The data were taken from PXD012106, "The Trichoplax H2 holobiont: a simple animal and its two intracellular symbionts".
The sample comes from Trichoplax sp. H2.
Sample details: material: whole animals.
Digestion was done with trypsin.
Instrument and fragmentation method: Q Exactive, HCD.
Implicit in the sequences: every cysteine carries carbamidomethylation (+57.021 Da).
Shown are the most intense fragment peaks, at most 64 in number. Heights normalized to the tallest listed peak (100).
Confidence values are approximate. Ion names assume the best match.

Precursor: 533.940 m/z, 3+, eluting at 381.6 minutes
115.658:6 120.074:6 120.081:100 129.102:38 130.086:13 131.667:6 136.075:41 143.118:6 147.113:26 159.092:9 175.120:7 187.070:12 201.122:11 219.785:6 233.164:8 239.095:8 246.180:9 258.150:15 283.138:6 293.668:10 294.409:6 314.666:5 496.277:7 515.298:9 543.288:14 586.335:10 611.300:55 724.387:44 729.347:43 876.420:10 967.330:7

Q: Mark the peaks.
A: 147.11 [y1]; 246.18 [y2]; 496.28 [y4]; 611.30 [y5]; 724.39 [y6]; 543.29 [b5]; 729.35 [b7]; 876.42 [b8]; 129.10 [y1-H2O]; 130.09 [y1-NH3]; 187.07 [internal AD]; 120.08 [imm(F)]; 136.08 [imm(Y)]

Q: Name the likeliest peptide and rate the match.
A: GRDTIADFLDSYVK (99%)

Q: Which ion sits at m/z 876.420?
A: m/z 876.420 is due to b8, that is, the first 8 residues (GRDTIADF), charge 1+.

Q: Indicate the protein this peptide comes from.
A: JmjC domain-containing protein (TRIADDRAFT_27062, B3RZK9, Trichoplax adhaerens), residues 112 to 125.

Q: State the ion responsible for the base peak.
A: m/z 120.081, ion imm(F), the immonium ion of phenylalanine.